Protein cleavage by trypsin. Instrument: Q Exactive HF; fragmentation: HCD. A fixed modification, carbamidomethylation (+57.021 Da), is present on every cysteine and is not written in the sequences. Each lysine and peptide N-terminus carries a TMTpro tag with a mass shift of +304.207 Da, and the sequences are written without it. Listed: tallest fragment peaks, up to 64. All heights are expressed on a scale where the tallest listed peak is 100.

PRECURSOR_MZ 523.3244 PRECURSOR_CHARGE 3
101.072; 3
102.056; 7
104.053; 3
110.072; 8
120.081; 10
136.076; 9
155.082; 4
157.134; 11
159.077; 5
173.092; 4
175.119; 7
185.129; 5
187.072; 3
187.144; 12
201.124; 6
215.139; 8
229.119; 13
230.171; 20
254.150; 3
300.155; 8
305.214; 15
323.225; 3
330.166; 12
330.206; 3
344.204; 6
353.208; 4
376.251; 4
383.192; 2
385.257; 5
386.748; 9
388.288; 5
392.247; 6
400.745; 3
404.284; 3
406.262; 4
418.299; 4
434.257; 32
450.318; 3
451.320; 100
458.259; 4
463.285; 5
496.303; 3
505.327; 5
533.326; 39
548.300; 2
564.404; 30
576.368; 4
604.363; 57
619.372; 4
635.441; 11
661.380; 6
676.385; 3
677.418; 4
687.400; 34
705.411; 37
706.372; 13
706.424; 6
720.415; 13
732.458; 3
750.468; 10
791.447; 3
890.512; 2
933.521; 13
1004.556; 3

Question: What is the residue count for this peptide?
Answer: Length: 9 residues.

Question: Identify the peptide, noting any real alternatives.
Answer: EVATLDALK
Probability: 99%

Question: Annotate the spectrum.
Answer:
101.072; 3 none
102.056; 7 imm(E)
104.053; 3 none
110.072; 8 none
120.081; 10 none
136.076; 9 none
155.082; 4 internal AT-H2O
157.134; 11 internal AL-CO
159.077; 5 internal DA-CO
173.092; 4 internal AT
175.119; 7 none
185.129; 5 internal AL
187.072; 3 internal DA
187.144; 12 internal TL-CO
201.124; 6 internal LD-CO
215.139; 8 internal TL
229.119; 13 internal LD
230.171; 20 none
254.150; 3 none
300.155; 8 internal LDA
305.214; 15 tag ion
323.225; 3 none
330.166; 12 internal TLD
330.206; 3 none
344.204; 6 none
353.208; 4 none
376.251; 4 none
383.192; 2 none
385.257; 5 none
386.748; 9 none
388.288; 5 none
392.247; 6 none
400.745; 3 none
404.284; 3 none
406.262; 4 a1
418.299; 4 none
434.257; 32 b1
450.318; 3 none
451.320; 100 y1
458.259; 4 none
463.285; 5 none
496.303; 3 none
505.327; 5 a2
533.326; 39 b2
548.300; 2 none
564.404; 30 y2
576.368; 4 a3
604.363; 57 b3
619.372; 4 none
635.441; 11 y3
661.380; 6 none
676.385; 3 none
677.418; 4 a4
687.400; 34 b4-H2O
705.411; 37 b4
706.372; 13 none
706.424; 6 none
720.415; 13 none
732.458; 3 y4-H2O
750.468; 10 y4
791.447; 3 none
890.512; 2 none
933.521; 13 b6
1004.556; 3 b7
Probable second peptide in the scan: SAQDIALADLAPTHPIR, charge 4, m/z 524.05; its peaks: y1 175.119, y3 385.257, b2 463.285, b4 706.372, y6 720.415, y7 791.447